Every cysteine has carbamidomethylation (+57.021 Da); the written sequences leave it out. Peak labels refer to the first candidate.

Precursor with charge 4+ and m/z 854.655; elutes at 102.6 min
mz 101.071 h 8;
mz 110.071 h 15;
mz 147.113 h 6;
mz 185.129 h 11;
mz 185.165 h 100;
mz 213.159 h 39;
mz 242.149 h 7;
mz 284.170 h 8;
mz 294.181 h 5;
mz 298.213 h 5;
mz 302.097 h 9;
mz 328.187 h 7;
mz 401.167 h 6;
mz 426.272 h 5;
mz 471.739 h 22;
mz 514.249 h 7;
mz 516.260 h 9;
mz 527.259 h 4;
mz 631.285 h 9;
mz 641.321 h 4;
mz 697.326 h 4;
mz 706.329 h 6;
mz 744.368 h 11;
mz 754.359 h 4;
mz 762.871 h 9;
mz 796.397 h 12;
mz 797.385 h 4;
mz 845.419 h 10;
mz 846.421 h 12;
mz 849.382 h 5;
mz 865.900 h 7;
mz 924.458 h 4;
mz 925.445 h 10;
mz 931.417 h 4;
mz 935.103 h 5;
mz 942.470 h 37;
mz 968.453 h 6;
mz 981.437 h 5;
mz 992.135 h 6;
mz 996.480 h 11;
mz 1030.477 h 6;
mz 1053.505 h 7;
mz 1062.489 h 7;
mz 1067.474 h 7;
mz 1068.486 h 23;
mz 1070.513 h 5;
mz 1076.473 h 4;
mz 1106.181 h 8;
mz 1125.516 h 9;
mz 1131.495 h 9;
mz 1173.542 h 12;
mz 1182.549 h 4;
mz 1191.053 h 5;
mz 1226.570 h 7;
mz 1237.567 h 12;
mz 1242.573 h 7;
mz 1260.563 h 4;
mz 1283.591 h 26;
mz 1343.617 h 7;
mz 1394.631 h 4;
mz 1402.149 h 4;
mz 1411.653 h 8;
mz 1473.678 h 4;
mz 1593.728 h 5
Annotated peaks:
- y1, 147.113
- y2, 284.170
- y4, 516.260
- y5, 631.285
- y6, 744.368
- y7, 845.419
- y8, 942.470
- y8++, 471.739
- y9, 1070.513
- y11, 1242.573
- y12, 1343.617
- y14, 1593.728
- y15++, 865.900
- y21++, 1191.053
- y25++, 1402.149
- y25+++, 935.103
- y29+++, 1068.486
- y30+++, 1106.181
- b2, 213.159
- b3, 328.187
- b5, 514.249
- b22++, 1173.542
- b23++, 1237.567
- y8-H2O, 924.458
- y8-NH3, 925.445
- y9-NH3, 1053.505
- y9-NH3++, 527.259
- y21-NH3++, 1182.549
- a2, 185.165
- int. DDA, 302.097
- int. DDAV, 401.167
- immonium Q, 101.071
- immonium H, 110.071
Proposed sequence: VLDDAVGIDHGFMTTIHSYTGDQPTLDTMHK (secure)
Formula: C148H227N39O50S2
Calculated mass: 3414.5860 Da
Matched intensity: 66%
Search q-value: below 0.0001
Precursor neutral mass: 3414.591 Da
Order taken from the database: D4-A5, G7-H10, G11-I16, S18-Y19, G21-D22, T28-M29
Probable co-eluting peptide: IALQGTEAEGMSNLFK/2 at m/z 854.93, with b2 185.129, y2 294.181, b3 298.213, b4 426.272, y7 796.397, y9 996.480, y10 1125.516, y11 1226.570, y12 1283.591, y13 1411.653

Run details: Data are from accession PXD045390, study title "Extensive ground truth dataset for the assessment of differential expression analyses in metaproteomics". Proteolysis: trypsin. Fragmentation by HCD; spectra measured on Orbitrap Exploris 480.